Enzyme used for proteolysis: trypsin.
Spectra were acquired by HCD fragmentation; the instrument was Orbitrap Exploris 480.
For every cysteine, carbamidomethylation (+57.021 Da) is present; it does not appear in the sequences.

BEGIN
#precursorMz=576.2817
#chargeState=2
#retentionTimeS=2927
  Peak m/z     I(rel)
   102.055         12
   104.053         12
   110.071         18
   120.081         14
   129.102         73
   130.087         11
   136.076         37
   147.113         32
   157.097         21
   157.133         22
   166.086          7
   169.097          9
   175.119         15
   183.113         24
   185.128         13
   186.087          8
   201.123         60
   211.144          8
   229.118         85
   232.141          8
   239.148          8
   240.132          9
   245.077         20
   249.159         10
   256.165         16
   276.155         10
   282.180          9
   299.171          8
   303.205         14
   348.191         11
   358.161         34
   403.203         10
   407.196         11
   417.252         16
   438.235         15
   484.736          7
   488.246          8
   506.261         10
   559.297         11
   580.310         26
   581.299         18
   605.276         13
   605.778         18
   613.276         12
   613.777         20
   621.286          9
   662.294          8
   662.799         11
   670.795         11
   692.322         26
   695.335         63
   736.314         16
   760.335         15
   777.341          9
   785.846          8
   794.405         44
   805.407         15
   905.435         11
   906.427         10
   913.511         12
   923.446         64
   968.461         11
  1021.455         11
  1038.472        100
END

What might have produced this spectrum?
1. IDEVDYNGVK	near certain, 99%

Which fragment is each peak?
102.06: immonium E, 129.10: y1-H2O, 130.09: y1-NH3, 136.08: immonium Y, 147.11: y1, 157.10: internal GV, 201.12: a2, 229.12: b2, 245.08: internal DE, 303.21: y3, 358.16: b3, 580.31: y5, 695.34: y6, 794.41: y7, 905.44: y8-H2O, 906.43: y8-NH3, 923.45: y8, 1021.46: y9-NH3, 1038.47: y9

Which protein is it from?
Saccharopine dehydrogenase family protein (DW712_03710, A0A414LIG6, Bacteroides intestinalis), residues 269 to 278 (other genes whose proteins hold it: 3).

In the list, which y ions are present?
y1, y3, y5, y6, y7, y8 and y9.

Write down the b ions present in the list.
b2 and b3.

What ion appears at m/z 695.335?
The peak at m/z 695.335 is assigned to y6, which represents the last 6 residues (DYNGVK), charge 1+.